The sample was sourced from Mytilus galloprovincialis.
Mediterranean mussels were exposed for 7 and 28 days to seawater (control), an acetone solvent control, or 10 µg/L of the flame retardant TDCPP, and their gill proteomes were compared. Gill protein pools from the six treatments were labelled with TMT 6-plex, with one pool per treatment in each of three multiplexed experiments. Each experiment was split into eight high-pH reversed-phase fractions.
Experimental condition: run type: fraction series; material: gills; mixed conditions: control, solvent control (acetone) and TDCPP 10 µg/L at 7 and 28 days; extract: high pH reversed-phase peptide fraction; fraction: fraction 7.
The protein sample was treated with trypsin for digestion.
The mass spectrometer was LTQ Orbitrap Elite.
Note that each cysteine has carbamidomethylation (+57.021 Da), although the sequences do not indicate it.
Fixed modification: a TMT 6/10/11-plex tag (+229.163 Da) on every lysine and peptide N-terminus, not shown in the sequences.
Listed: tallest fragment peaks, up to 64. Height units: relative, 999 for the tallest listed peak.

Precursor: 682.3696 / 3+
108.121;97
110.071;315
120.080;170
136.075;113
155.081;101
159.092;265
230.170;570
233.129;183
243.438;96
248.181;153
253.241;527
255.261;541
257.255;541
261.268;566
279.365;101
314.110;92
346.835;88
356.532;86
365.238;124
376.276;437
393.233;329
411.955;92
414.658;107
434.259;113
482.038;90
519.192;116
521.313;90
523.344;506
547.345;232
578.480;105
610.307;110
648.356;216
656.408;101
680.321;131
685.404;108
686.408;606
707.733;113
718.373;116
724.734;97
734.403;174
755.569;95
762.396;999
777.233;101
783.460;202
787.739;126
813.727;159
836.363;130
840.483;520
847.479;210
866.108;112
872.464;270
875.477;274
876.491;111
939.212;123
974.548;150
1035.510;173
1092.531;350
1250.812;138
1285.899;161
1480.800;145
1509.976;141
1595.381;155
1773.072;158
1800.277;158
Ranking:
1. YPTGNICGIGPYFK | very high
Modified residues: only the fixed ones
Error: +0.6 ppm
Matched intensity: 42%
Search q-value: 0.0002
Observed mass: 2044.087 Da
What each peak is:
y1 +K 376.276
y2 +F 523.344
y3 +Y 686.408
y4 +P 783.460
y5 +G 840.483
b1 +Y 393.233
b4 +PTG 648.356
b5 +N 762.396
b6 +I 875.477
b7 +C 1035.510
b8 +G 1092.531
a1 365.238
a5 734.403
immonium F 120.080
immonium Y 136.075
tag ion 230.170